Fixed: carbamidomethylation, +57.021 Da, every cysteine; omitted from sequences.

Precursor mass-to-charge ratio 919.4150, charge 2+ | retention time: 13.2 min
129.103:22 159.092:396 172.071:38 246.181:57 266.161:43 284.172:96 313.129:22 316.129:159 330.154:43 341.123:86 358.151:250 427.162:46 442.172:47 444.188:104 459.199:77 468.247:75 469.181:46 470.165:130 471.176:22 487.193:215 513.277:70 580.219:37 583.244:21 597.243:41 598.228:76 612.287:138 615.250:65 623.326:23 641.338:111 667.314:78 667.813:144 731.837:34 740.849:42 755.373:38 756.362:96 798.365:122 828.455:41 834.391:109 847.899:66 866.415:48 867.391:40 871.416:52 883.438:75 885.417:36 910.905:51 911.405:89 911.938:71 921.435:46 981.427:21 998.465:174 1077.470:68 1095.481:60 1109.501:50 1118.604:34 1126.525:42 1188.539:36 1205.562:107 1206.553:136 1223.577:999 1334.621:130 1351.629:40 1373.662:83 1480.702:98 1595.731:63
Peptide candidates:
1. GNWEQPQNQN[Deamidated]QTQHK, 70%
2. GNWEQPQN[Deamidated]QNQTQHK, 25%
The doubt is over which residue is modified.
Precursor neutral mass: 1836.815 Da
Peak identities (top candidate): 284.172 is y2, 513.277 is y4, 641.338 is y5, 756.362 is y6, 998.465 is y8, 1126.525 is y9, 1223.577 is y10, 612.287 is y10^2, 1351.629 is y11, 740.849 is y12^2, 172.071 is b2, 358.151 is b3, 487.193 is b4, 615.250 is b5, 129.103 is y1-H2O, 266.161 is y2-H2O, 623.326 is y5-H2O, 866.415 is y7-H2O, 867.391 is y7-NH3, 981.427 is y8-NH3, 1109.501 is y9-NH3, 1205.562 is y10-H2O, 1206.553 is y10-NH3, 1334.621 is y11-NH3, 667.314 is y11-H2O^2, 667.813 is y11-NH3^2, 731.837 is y12-H2O^2, 341.123 is b3-NH3, 469.181 is b4-H2O, 470.165 is b4-NH3, 597.243 is b5-H2O, 598.228 is b5-NH3, 330.154 is a3, 459.199 is a4, 910.905 is precursor-NH3^2, 316.129 is internal WE, 444.188 is internal WEQ, 583.244 is internal PQNQN[Deamidated], 159.092 is imm. W, 911.405 is precursor-NH3^2 iso1

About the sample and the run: Sample organism: Homo sapiens. Recorded for this sample: run type: fraction series; strain: MHCC97H; material: cells; health: hepatocellular carcinoma; method: Q Exactive, data-dependent LC-MS/MS; fraction: fraction 17. Peptides were fragmented with HCD.